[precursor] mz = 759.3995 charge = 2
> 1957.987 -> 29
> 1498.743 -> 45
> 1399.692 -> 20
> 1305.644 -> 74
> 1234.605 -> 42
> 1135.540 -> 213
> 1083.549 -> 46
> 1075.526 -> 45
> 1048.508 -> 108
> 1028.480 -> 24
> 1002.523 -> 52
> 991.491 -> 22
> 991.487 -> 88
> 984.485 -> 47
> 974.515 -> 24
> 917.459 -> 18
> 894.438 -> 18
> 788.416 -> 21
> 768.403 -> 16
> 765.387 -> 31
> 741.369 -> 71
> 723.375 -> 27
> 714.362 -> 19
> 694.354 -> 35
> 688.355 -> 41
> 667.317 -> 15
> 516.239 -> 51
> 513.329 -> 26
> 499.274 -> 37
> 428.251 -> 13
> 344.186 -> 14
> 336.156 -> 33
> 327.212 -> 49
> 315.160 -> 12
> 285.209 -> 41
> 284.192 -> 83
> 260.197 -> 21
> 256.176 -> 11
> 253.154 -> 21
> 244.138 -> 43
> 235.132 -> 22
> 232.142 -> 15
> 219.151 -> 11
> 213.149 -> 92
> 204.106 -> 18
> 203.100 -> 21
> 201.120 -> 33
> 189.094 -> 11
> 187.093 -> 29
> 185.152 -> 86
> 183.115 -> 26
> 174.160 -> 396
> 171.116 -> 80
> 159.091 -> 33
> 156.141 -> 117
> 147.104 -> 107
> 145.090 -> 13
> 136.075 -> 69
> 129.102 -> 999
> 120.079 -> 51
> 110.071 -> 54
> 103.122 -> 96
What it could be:
1. IVAVSGPEAYEVQR: high
Modifications: none
Calculated monoisotopic mass: 1516.7886 Da
Cleavages seen: 8 of 13
Neutral mass: 1516.784 Da
Explained peaks:
- y5, 694.354
- y6, 765.387
- y7, 894.438
- y8, 991.487
- y9, 1048.508
- y10, 1135.540
- y11, 1234.605
- y12, 1305.644
- y9-NH3++, 516.239
- imm Y, 136.075

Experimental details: Digestion enzyme: trypsin.